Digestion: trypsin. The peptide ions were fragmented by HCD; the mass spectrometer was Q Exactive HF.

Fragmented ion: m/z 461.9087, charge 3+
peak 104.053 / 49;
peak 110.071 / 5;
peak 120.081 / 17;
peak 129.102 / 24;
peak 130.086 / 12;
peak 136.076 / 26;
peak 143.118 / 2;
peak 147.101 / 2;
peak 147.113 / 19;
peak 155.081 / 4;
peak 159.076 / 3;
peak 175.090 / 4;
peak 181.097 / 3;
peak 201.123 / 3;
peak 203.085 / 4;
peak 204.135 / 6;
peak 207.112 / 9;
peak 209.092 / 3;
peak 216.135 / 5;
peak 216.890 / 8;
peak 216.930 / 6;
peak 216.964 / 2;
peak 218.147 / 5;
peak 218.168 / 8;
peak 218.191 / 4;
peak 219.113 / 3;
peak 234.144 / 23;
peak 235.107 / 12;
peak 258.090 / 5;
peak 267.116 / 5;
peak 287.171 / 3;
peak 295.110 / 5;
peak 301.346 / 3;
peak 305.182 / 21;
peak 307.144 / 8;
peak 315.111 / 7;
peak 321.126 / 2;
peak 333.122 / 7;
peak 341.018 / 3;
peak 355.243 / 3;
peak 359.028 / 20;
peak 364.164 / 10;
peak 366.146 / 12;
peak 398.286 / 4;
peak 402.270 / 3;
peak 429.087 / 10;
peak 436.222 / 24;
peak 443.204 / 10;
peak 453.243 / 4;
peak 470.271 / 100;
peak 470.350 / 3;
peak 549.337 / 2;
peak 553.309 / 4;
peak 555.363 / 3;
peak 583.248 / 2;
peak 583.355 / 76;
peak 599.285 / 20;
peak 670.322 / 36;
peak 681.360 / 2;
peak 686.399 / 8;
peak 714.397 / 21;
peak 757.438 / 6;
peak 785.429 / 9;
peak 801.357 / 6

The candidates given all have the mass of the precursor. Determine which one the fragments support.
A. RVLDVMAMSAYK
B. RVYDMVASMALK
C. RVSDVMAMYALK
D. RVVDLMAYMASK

It is D, RVVDLMAYMASK.

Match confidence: high, 99%
Marked peaks: b4 at 470.271, b5 at 583.355, imm(M) at 104.053, y6 at 670.322, imm(Y) at 136.076, y1-H2O at 129.102, y4 at 436.222, y2 at 234.144, y3 at 305.182, b6 at 714.397, y5 at 599.285, y1 at 147.113, b2-NH3^2 at 120.081, internal-MAY at 366.146, internal-AY at 235.107, y1-NH3 at 130.086, b7 at 785.429, internal-AY-CO at 207.112, a6 at 686.399, y7 at 801.357, a7 at 757.438, internal-YM-CO at 267.116, y2-H2O at 216.135, internal-YM at 295.110, internal-MA-CO at 175.090, b4-NH3 at 453.243, internal-MA at 203.085, b3 at 355.243, internal-AS at 159.076, y3-H2O at 287.171, a5 at 555.363